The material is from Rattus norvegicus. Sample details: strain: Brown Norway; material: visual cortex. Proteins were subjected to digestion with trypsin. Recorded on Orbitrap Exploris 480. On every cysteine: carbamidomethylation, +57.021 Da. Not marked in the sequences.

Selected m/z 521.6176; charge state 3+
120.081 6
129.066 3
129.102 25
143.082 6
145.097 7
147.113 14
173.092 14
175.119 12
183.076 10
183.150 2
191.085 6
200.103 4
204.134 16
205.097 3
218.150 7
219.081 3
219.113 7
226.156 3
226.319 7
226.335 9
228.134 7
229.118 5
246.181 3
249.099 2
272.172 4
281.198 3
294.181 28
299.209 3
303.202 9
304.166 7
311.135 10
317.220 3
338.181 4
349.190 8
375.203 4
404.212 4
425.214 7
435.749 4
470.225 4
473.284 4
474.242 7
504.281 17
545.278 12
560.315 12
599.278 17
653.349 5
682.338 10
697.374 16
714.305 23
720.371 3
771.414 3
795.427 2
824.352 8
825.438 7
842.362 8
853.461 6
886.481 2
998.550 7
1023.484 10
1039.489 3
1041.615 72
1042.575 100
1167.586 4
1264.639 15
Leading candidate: KAVPKEDIHAGGGGAR [fairly high]
Mods: none
Precursor error: -1.0 ppm
Share of listed intensity explained: 11%
Bonds covered: 8 of 15
From protein: Heterogeneous nuclear ribonucleoprotein A0 (Hnrnpa0, A0ABK0LU98)
Protein positions: 172-187
Neutral mass: 1561.831 Da
Residues the ladder does not order: K1-V3, E6-D7, G11-A15
Assignments: 175.12 is y1 | 281.20 is b3-18 | 299.21 is b3 | 474.24 is y6 | 545.28 is y7 | 682.34 is y8 | 795.43 is y9 | 1039.49 is y11 | 1167.59 is y12 | 1264.64 is y13
Probably co-isolated: EAQDSSSYR [z=2] - 338.18 is y2 | 425.21 is y3 | 599.28 is y5 | 714.31 is y6 | 842.36 is y7